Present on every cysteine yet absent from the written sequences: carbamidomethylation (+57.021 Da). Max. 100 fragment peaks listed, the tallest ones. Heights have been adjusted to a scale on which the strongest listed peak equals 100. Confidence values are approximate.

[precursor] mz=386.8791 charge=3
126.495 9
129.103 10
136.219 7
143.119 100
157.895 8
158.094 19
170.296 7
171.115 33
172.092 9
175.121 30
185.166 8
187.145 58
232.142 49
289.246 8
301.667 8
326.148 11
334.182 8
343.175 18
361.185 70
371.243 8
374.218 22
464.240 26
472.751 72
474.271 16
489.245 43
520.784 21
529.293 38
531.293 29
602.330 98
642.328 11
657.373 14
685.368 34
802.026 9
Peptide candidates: {"TLREQGIEGR": "99%"}
Mods: none
Chemical formula: C47H83N17O17
Precursor mass error: +0.2 ppm
Matched intensity: 73%
Protein's organism: Trichoplusia ni
Order taken from the database: E4-Q5
Peak assignments: 175.121 (y1), 232.142 (y2), 361.185 (y3), 474.271 (y4), 531.293 (y5), 472.751 (y8²⁺), 529.293 (y9²⁺), 371.243 (b3), 685.368 (b6), 158.094 (y1-NH3), 343.175 (y3-H2O), 172.092 (y3-H2O²⁺), 642.328 (y6-NH3), 464.240 (y8-NH3²⁺), 520.784 (y9-NH3²⁺), 334.182 (b6-H2O²⁺), 187.145 (a2), 657.373 (a6), 143.119 (internal-GI-CO), 171.115 (internal-GI)

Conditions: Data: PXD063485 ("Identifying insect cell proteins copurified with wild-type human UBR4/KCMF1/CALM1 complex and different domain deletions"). The sample derives from Trichoplusia ni. Sample details: strain: High Five cells; material: purified recombinant human UBR4/KCMF1/CALM1 complex with copurified insect proteins; extract: HisTrap affinity and size-exclusion purification. Protein cleavage by trypsin. The peptide ions were fragmented by HCD; the mass spectrometer was Orbitrap Exploris 480.